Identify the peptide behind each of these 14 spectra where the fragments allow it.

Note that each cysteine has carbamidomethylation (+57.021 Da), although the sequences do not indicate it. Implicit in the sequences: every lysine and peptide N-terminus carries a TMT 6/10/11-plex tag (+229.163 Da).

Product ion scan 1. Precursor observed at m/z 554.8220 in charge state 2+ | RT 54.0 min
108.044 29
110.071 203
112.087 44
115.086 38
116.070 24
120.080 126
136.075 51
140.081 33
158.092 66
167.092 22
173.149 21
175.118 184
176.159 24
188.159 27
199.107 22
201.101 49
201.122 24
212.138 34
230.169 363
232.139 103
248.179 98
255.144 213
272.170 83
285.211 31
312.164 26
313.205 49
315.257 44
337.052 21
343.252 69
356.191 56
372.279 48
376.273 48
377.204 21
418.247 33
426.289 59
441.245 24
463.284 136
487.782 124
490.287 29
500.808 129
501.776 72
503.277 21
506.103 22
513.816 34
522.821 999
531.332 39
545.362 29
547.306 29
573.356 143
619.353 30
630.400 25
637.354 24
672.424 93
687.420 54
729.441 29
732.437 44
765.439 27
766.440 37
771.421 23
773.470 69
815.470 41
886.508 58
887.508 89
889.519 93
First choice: M[Oxidation]LFVTPR
Assignment confidence: almost certain, 99%
Lower-ranked matches: none close
Elemental formula: C48[13C]4H86N11[15N]O12S
Calculated mass: 1107.6313 Da
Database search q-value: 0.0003
Order not fixed by the main ion series: V4-T5
Explained peaks:
522.821	precursor-CH4SO++
230.169	cleaved tag
255.144	y2-NH3
175.118	y1
573.356	b3-CH4SO
120.080	immonium F
672.424	b4-CH4SO
272.170	y2
773.470	b5-CH4SO
158.092	y1-NH3
426.289	b2-CH4SO
356.191	y3-NH3
732.437	y6
112.087	immonium R-NH3
619.353	y5
490.287	b2
637.354	b3
377.204	b1

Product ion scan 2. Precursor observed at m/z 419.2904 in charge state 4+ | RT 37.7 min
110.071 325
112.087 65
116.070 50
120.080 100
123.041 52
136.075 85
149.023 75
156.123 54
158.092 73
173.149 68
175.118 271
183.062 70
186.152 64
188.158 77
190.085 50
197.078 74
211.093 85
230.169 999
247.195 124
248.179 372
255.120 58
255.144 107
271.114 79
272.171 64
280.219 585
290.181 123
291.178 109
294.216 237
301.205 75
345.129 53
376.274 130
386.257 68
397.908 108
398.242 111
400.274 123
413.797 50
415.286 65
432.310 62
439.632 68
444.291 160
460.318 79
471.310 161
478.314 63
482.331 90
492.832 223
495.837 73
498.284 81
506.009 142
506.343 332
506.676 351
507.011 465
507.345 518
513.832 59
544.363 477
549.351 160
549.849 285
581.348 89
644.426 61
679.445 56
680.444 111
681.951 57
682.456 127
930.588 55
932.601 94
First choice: KPAVSKK
Assignment confidence: more likely than not, 80%
Lower-ranked matches: KPVGKTK [less likely, 5%]
More than one peptide fits the precursor and some of the fragments.
Explained peaks (best match):
230.169	cleaved tag
544.363	y6++
294.216	b1++
471.310	b5++
376.274	y1
460.318	y4++
495.837	y5++

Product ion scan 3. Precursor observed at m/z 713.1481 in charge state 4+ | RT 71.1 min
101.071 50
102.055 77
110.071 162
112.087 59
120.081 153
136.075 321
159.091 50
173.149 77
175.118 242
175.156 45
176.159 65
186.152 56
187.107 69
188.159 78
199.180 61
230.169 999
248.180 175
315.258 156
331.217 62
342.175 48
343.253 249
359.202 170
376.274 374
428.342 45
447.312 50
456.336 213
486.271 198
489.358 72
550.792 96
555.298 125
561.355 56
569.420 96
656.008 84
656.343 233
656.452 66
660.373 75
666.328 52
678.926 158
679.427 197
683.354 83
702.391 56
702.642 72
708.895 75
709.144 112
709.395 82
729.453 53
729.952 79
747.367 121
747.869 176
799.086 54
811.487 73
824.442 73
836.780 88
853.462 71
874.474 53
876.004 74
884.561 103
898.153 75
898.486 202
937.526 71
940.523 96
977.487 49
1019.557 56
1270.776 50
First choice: LILSLDKDTYEETGLQGRPSR
Assignment confidence: almost certain, 99%
Lower-ranked matches: none close
Elemental formula: C119[13C]8H211N31[15N]2O40
Calculated mass: 2848.5700 Da
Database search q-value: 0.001
Order not fixed by the main ion series: L5-D6, K7-D8, Y10-E11, T13-R18, P19-S20
Explained peaks:
230.169	cleaved tag
136.075	immonium Y
343.253	b1
175.118	y1
456.336	b2
486.271	y9++
679.427	b8++ isotope
747.869	y13++ isotope
359.202	y3
678.926	b8++
315.258	a1
555.298	y5-NH3
747.367	y13++
709.144	precursor-NH3++++ isotope
884.561	b6
550.792	y10++
569.420	b3
656.008	y15+++
683.354	y6-NH3
709.395	precursor-NH3++++ 2nd isotope
729.952	b9++ isotope
102.055	immonium E
708.895	precursor-NH3++++
853.462	y8-NH3
656.452	b4
112.087	immonium R-NH3
729.453	b9++
101.071	immonium Q
342.175	y3-NH3
428.342	a2

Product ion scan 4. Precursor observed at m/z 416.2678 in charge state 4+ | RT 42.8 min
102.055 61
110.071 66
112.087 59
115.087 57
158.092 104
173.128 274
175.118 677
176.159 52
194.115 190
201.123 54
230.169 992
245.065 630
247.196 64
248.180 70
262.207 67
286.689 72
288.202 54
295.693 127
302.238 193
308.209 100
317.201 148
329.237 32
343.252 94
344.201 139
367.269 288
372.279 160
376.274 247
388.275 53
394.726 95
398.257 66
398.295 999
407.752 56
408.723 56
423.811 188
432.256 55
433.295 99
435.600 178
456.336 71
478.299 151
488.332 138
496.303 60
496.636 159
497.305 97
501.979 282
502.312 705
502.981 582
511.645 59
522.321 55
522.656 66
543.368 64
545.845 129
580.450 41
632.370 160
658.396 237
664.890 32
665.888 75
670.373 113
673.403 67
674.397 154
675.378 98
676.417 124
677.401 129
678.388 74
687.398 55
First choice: SVRDEIKK
Assignment confidence: almost certain, 99%
Lower-ranked matches: none close
Elemental formula: C65[13C]12H135N16[15N]3O20
Calculated mass: 1661.0444 Da
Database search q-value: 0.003
Order not fixed by the main ion series: V2-R3
Explained peaks:
230.169	cleaved tag
367.269	y2++
376.274	y1
423.811	y3++
317.201	b1
344.201	b4++
488.332	y4++
545.845	y5++
670.373	b4-NH3
286.689	b3++
398.257	b2-H2O
102.055	immonium E
112.087	immonium R-NH3
408.723	b5++
687.398	b4
388.275	a2

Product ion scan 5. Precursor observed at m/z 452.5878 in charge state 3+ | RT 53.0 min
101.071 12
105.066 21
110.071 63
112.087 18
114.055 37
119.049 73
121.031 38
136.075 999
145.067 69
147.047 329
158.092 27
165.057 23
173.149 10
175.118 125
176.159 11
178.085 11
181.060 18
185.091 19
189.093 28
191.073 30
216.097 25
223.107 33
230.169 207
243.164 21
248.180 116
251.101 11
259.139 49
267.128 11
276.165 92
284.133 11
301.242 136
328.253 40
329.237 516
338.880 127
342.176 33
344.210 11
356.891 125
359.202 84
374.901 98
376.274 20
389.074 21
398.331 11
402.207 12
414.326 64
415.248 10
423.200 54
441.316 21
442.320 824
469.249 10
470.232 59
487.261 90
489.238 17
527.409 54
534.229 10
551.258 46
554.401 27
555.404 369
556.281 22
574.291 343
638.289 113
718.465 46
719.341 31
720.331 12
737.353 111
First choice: VLIYSQM[Oxidation]TR
Assignment confidence: almost certain, 99%
Lower-ranked matches: none close
Elemental formula: C57[13C]4H103N14[15N]O17S
Calculated mass: 1354.7482 Da
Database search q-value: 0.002
Order not fixed by the main ion series: none
Explained peaks:
136.075	immonium Y
442.320	b2
329.237	b1
555.404	b3
574.291	y5-CH4SO
230.169	cleaved tag
301.242	a1
175.118	y1
638.289	y5
737.353	y6-CH4SO
276.165	y2
487.261	y4-CH4SO
359.202	y3-CH4SO
414.326	a2
527.409	a3
423.200	y3
259.139	y2-NH3
551.258	y4
718.465	b4
223.107	int YS-CO
158.092	y1-NH3
216.097	int SQ
112.087	immonium R-NH3
101.071	immonium Q
251.101	int YS
267.128	y4-H2O++
534.229	y4-NH3

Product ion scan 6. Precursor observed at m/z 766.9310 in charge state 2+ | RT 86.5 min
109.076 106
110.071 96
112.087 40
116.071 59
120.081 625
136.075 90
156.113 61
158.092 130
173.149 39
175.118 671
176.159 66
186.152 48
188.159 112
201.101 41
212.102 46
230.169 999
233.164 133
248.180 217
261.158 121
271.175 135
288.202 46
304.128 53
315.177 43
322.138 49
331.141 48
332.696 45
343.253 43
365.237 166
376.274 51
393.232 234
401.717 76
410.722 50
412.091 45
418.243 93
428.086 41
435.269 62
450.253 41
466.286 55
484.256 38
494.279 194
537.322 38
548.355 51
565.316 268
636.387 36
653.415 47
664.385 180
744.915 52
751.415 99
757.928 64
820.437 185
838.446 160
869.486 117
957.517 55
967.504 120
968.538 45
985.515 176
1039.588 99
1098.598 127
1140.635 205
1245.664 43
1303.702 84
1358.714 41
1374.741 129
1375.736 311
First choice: YTAVSSFIFLR
Assignment confidence: almost certain, 99%
Lower-ranked matches: none close
Elemental formula: C71[13C]4H114N15[15N]O18
Calculated mass: 1531.8602 Da
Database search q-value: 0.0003
Order not fixed by the main ion series: none
Explained peaks:
230.169	cleaved tag
175.118	y1
120.081	immonium F
565.316	b3
393.232	b1
1140.635	y10
494.279	b2
820.437	b6-H2O
664.385	b4
985.515	b7
365.237	a1
838.446	b6
271.175	y2-NH3
233.164	int FI-CO
158.092	y1-NH3
1098.598	b8
261.158	int FI
967.504	b7-H2O
869.486	y7
751.415	b5
1039.588	y9
418.243	y3-NH3
136.075	immonium Y
757.928	precursor-H2O++
435.269	y3
957.517	a7
466.286	a2
304.128	int SSF-H2O
548.355	y4
322.138	int SSF
288.202	y2
1245.664	b9
112.087	immonium R-NH3
537.322	a3
636.387	a4

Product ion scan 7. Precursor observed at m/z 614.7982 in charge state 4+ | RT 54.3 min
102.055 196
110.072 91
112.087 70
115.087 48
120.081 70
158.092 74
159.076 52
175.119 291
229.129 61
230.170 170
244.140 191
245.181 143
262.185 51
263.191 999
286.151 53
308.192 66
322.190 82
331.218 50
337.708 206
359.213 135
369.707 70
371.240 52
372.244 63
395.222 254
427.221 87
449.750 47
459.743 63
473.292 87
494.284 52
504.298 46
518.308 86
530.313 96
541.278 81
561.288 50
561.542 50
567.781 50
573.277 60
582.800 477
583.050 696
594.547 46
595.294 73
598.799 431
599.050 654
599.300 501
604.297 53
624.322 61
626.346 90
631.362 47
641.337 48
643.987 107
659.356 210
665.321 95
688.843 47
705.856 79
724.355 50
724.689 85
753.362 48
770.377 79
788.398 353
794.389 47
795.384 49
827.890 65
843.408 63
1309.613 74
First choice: EQRPM[Oxidation]EELSEEDRFM[Oxidation]LR
Assignment confidence: highly likely, 90%
Lower-ranked matches: none close
Elemental formula: C99[13C]4H167N28[15N]O36S2
Calculated mass: 2455.1674 Da
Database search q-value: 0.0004
Order not fixed by the main ion series: Q2-R3, P4-E7, L8-E11, R13-L16
Explained peaks:
599.050	precursor-CH4SO++++ isotope
599.300	precursor-CH4SO++++ 2nd isotope
598.799	precursor-CH4SO++++
175.119	y1
395.222	y6-CH4SO++
337.708	y5-CH4SO++
102.055	immonium E
230.170	cleaved tag
359.213	b1
626.346	b3-NH3
427.221	y6++
518.308	y4-CH4SO
322.190	b3++
158.092	y1-NH3
369.707	y5++
120.081	immonium F
112.087	immonium R-NH3
573.277	b7++
371.240	y3-CH4SO
331.218	a1

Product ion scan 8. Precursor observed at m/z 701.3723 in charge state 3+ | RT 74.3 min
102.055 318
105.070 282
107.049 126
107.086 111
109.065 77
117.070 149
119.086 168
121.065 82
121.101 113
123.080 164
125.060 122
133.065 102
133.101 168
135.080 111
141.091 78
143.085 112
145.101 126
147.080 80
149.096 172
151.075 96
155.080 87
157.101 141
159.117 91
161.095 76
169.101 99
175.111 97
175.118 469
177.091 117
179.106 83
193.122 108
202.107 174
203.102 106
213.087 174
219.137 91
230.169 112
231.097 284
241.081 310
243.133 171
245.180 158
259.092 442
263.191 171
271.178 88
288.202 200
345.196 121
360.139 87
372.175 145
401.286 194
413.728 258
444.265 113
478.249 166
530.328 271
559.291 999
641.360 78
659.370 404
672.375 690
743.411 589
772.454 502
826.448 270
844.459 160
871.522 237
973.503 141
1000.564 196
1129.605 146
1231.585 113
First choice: DVDLATEEEVLEELLR
Assignment confidence: almost certain, 99%
Lower-ranked matches: none close
Elemental formula: C88[13C]4H153N20[15N]O34
Calculated mass: 2101.0993 Da
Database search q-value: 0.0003
Order not fixed by the main ion series: none
Explained peaks:
559.291	b3
672.375	b4
743.411	b5
772.454	y6
175.118	y1
259.092	int EE
659.370	y5
102.055	immonium E
241.081	int EE-H2O
231.097	int TE
530.328	y4
826.448	b6-H2O
871.522	y7
288.202	y2
1000.564	y8
401.286	y3
213.087	int TE-H2O
243.133	int LE
844.459	b6
1129.605	y9
372.175	int LEE
973.503	b7
345.196	b1
1231.585	b9
444.265	b2
230.169	cleaved tag
203.102	int TE-CO
271.178	y2-NH3
360.139	int TEE
641.360	y5-H2O

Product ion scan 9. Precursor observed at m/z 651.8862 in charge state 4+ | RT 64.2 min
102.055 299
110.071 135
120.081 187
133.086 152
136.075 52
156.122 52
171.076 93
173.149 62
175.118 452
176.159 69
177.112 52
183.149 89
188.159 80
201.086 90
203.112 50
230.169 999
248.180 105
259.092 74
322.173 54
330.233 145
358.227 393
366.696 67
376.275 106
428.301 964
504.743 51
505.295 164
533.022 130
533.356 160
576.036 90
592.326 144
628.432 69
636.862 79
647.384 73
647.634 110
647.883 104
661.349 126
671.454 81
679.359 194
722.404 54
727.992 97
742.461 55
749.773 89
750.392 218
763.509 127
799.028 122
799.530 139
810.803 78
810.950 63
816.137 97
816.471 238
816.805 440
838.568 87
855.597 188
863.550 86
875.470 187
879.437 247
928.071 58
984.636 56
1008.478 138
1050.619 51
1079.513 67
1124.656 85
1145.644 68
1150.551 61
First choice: QFSSAEEAALKEPIIKR
Assignment confidence: almost certain, 99%
Lower-ranked matches: none close
Elemental formula: C109[13C]12H201N26[15N]3O33
Calculated mass: 2603.5255 Da
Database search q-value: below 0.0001
Order not fixed by the main ion series: P13-K16
Explained peaks:
230.169	cleaved tag
428.301	y5++
175.118	y1
358.227	b1
102.055	immonium E
879.437	b6
750.392	b5
679.359	b4
855.597	y5
875.470	b12++
120.081	immonium F
505.295	b2
533.356	y10+++ isotope
330.233	a1
592.326	b3
799.530	y10++ isotope
1008.478	b7
533.022	y10+++
763.509	y9++
661.349	b4-H2O
799.028	y10++
647.634	precursor-NH3++++
647.883	precursor-NH3++++ isotope
727.992	y8++
201.086	int AE
576.036	y11+++
749.773	y16+++
838.568	y5-NH3
863.550	y11++
671.454	y7++
810.803	b16+++
259.092	int EE
647.384	precursor-H2O++++
628.432	y3-NH3
1079.513	b8
810.950	b11++
1150.551	b9
928.071	y12++
984.636	y6
722.404	a5
1050.619	y15++

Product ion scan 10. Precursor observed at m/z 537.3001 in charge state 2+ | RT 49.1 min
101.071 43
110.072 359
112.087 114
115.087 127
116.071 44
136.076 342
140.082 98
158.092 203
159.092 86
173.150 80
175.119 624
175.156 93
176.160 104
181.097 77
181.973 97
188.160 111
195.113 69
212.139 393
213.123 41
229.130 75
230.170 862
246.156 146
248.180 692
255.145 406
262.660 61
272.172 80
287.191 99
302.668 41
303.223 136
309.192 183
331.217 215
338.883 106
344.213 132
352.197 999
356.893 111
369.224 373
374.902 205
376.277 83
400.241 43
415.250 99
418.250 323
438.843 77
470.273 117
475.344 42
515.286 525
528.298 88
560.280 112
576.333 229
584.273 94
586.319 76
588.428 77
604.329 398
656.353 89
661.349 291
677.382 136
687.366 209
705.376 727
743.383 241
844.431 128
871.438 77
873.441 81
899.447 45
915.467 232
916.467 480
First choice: TSWTPPR
Assignment confidence: almost certain, 99%
Lower-ranked matches: none close
Elemental formula: C46[13C]4H77N12[15N]O13
Calculated mass: 1072.5868 Da
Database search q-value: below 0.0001
Order not fixed by the main ion series: none
Explained peaks:
352.197	y3-NH3
230.170	cleaved tag
705.376	b4
175.119	y1
255.145	y2-NH3
604.329	b3
369.224	y3
418.250	b2
743.383	y6
576.333	a3
331.217	b1
687.366	b4-H2O
158.092	y1-NH3
677.382	a4
303.223	a1
470.273	y4
112.087	immonium R-NH3
656.353	y5
528.298	precursor-H2O++
159.092	immonium W
272.172	y2
586.319	b3-H2O
195.113	int PP
400.241	b2-H2O

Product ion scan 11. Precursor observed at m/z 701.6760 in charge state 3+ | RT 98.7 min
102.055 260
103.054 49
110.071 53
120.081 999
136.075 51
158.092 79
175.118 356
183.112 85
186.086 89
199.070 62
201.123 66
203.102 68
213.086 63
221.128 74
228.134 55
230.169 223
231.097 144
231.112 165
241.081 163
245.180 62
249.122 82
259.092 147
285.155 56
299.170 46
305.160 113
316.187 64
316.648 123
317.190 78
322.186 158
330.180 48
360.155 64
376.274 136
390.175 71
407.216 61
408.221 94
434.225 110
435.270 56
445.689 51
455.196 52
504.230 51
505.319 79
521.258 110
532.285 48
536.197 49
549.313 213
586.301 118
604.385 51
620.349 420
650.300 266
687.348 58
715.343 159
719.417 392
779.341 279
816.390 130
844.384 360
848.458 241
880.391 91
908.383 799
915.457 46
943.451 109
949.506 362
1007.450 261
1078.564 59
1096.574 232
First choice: GM[Oxidation]SEEEVFTEVANLFR
Assignment confidence: almost certain, 99%
Lower-ranked matches: none close
Elemental formula: C89[13C]4H144N21[15N]O31S
Calculated mass: 2102.0193 Da
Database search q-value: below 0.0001
Order not fixed by the main ion series: G1-M2
Explained peaks:
120.081	immonium F
908.383	b6
620.349	y5
719.417	y6
949.506	y8
844.384	b6-CH4SO
175.118	y1
779.341	b5
650.300	b4
1007.450	b7
102.055	immonium E
848.458	y7
1096.574	y9
230.169	cleaved tag
549.313	y4
231.112	int FT-H2O
241.081	int EE-H2O
715.343	b5-CH4SO
322.186	y2
259.092	int EE
231.097	int TE
586.301	b4-CH4SO
305.160	y2-NH3
434.225	b2
521.258	b3
943.451	b7-CH4SO
880.391	a6
186.086	int AN
249.122	int FT
158.092	y1-NH3
221.128	int FT-CO
203.102	int TE-CO
213.086	int TE-H2O
1078.564	y9-H2O
285.155	int VAN
435.270	y3
228.134	int NL
532.285	y4-NH3
299.170	int ANL

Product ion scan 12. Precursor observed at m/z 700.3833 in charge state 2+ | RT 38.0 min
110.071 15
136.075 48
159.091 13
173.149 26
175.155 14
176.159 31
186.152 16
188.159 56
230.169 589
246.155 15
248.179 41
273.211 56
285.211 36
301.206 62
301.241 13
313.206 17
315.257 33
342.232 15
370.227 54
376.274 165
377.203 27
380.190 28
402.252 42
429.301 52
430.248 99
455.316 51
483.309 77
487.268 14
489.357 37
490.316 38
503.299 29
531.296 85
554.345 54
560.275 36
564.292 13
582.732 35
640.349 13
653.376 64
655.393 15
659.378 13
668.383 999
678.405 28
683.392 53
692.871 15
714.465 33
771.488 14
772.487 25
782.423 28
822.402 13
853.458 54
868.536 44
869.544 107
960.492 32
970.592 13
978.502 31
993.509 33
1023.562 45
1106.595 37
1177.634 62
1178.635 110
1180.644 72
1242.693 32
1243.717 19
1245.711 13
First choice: M[Oxidation]GIAEYNK
Assignment confidence: highly likely, 90%
Lower-ranked matches: none close
Elemental formula: C56[13C]8H104N12[15N]2O18S
Calculated mass: 1398.7583 Da
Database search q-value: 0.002
Order not fixed by the main ion series: G2-I3
Explained peaks:
668.383	precursor-CH4SO++
230.169	cleaved tag
376.274	y1
483.309	b3-CH4SO
653.376	y3
370.227	b2-CH4SO
554.345	b4-CH4SO
853.458	y5
683.392	b5-CH4SO
136.075	immonium Y
1023.562	y7
490.316	y2
960.492	b7-CH4SO
782.423	y4
377.203	b1

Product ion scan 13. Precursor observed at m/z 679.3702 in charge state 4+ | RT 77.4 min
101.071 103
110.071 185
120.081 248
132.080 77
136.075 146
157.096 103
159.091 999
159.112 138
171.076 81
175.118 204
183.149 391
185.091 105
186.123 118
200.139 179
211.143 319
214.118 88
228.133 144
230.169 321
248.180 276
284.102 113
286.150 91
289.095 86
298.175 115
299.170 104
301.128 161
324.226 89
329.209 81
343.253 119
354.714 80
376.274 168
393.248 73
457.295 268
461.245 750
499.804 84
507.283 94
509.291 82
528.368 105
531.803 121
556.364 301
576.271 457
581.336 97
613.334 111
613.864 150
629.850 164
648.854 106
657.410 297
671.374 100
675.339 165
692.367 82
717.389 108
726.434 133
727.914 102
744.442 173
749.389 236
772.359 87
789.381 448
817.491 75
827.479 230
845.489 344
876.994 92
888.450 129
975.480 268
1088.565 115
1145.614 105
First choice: LNVTSTWNLASPLLSVNVDGTQR
Assignment confidence: almost certain, 99%
Lower-ranked matches: none close
Elemental formula: C116[13C]4H197N32[15N]O38
Calculated mass: 2713.4602 Da
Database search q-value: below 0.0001
Order not fixed by the main ion series: W7-N8, L9-L13, G20-Q22
Explained peaks:
159.091	immonium W
461.245	y4
576.271	y5
789.381	y7
183.149	int PL-CO
845.489	b6
230.169	cleaved tag
211.143	int PL
556.364	b3
657.410	b4
975.480	y9
457.295	b2
827.479	b6-H2O
175.118	y1
200.139	int NL-CO
744.442	b5
675.339	y6
301.128	int WN
228.133	int NL
726.434	b5-H2O
888.450	y8
343.253	b1
186.123	int NV-CO
298.175	int SPL
1088.565	y10
528.368	a3
185.091	int SP
1145.614	b8
299.170	int NLA
101.071	immonium Q
157.096	int SP-CO
286.150	y2-NH3
324.226	int PLL
214.118	int NV
772.359	y7-NH3
817.491	a6

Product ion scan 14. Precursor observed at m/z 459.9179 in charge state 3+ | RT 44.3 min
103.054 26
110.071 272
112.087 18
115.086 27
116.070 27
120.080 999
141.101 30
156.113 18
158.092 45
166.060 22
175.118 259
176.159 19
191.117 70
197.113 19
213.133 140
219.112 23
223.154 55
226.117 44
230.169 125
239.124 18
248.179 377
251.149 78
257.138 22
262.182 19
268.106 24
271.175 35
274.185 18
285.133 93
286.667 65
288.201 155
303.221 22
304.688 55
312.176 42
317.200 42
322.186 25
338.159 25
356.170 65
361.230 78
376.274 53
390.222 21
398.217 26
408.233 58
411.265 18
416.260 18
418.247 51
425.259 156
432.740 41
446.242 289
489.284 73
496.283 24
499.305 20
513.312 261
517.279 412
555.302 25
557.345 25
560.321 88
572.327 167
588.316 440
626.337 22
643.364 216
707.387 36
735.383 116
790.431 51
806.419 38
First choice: SEAAFAFHLR
Assignment confidence: almost certain, 99%
Lower-ranked matches: none close
Elemental formula: C61[13C]4H97N16[15N]O16
Calculated mass: 1376.7404 Da
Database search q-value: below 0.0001
Order not fixed by the main ion series: none
Explained peaks:
120.080	immonium F
588.316	b4
517.279	b3
446.242	b2
110.071	immonium H
175.118	y1
643.364	y5
572.327	y4
425.259	y3
288.201	y2
213.133	y3++
230.169	cleaved tag
735.383	b5
285.133	int FH
560.321	a4
251.149	int HL
489.284	a3
191.117	int AF-CO
286.667	y4++
356.170	int AFH
408.233	y3-NH3
223.154	int HL-CO
418.247	a2
790.431	y6
158.092	y1-NH3
317.200	b1
806.419	b6
707.387	a5
271.175	y2-NH3
398.217	int FHL
555.302	y4-NH3
322.186	y5++
219.112	int AF
257.138	int FH-CO
626.337	y5-NH3
112.087	immonium R-NH3

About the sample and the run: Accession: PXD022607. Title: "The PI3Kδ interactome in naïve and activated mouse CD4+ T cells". Sampled organism(s): Mus musculus. Sample details: material: CD4+ T cell blasts; extract: streptavidin affinity purification; mixed: p110δ-AviTag vs control pull-down, unstimulated vs TCR-stimulated. Proteolysis was carried out with trypsin. Acquisition details: instrument Q Exactive Plus, fragmentation HCD.